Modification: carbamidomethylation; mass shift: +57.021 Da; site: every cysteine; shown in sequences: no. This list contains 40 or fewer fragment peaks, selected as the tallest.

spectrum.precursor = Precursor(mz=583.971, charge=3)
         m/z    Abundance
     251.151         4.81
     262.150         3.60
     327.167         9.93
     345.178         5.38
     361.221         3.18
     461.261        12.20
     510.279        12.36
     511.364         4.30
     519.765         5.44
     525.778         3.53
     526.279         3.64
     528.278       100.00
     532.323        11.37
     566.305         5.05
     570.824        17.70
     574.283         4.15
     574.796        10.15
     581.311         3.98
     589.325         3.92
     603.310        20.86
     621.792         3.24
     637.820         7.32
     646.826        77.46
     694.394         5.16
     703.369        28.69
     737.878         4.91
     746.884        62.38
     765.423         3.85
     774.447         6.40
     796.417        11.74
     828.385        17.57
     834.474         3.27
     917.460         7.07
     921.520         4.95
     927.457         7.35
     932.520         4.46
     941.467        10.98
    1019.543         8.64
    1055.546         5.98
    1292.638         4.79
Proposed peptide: ASVSISGESGTGKEVVSR
Assignment confidence: 0.99
Next best: -
Calculated mass: 1748.8905 Da
Matched intensity: 54%
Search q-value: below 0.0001
Measured neutral mass: 1748.891 Da
Order taken from the database: A1-S2, G10-T11, G12-K13, E14-V15, S17-R18
Fragment matches: 646.826 = y13^2, 746.884 = y15^2, 703.369 = y14^2, 603.310 = y12^2, 510.279 = y10^2, 796.417 = y16^2, 574.796 = y11^2, 327.167 = b4-H2O, 1019.543 = y10, 637.820 = y13-H2O^2, 774.447 = y7, 345.178 = b4, 737.878 = y15-H2O^2, 1292.638 = y13, 932.520 = y9, 589.325 = y5, 262.150 = y2, 361.221 = y3

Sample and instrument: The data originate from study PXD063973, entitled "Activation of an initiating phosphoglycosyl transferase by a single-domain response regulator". The sample was obtained from Myxococcus xanthus DK 1622. Sample details: strain: DK1622 background; material: cells. Digested with trypsin. MS instrument: Orbitrap Exploris 480 | fragmentation: HCD.